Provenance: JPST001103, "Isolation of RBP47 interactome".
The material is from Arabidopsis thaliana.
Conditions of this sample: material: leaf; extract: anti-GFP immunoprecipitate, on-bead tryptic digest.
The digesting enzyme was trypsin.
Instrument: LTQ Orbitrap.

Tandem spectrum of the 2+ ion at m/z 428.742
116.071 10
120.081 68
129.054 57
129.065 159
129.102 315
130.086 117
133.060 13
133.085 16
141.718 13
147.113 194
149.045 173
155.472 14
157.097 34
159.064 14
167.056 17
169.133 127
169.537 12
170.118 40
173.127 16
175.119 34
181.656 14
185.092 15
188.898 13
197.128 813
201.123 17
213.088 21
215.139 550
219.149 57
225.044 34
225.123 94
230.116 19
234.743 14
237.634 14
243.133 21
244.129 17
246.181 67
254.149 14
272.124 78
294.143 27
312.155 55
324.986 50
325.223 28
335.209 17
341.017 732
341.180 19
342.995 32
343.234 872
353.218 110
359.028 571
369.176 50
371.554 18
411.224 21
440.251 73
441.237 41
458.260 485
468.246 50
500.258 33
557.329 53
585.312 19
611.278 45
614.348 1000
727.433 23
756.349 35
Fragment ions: 129.102 y1-H2O; 130.086 y1-NH3; 147.113 y1; 157.097 internal GV; 169.133 internal PV-CO; 185.092 internal DP-CO; 197.128 internal PV; 213.088 internal DP; 215.139 a2; 225.123 b2-H2O; 243.133 b2; 246.181 y2; 272.124 internal GVD; 312.155 internal VDP; 325.223 y3-H2O; 343.234 y3; 369.176 internal GVDP; 411.224 internal VDPV; 440.251 y4-H2O; 441.237 y4-NH3; 458.260 y4; 557.329 y5; 614.348 y6; 727.433 y7
Matches:
#1 EIGVDPVK	0.99
Modifications: none | Elemental formula: C38H65N9O13 | Backbone bonds with an ion: 7 of 7 | Precursor neutral mass: 855.469 Da | Residues whose order the peaks leave open: none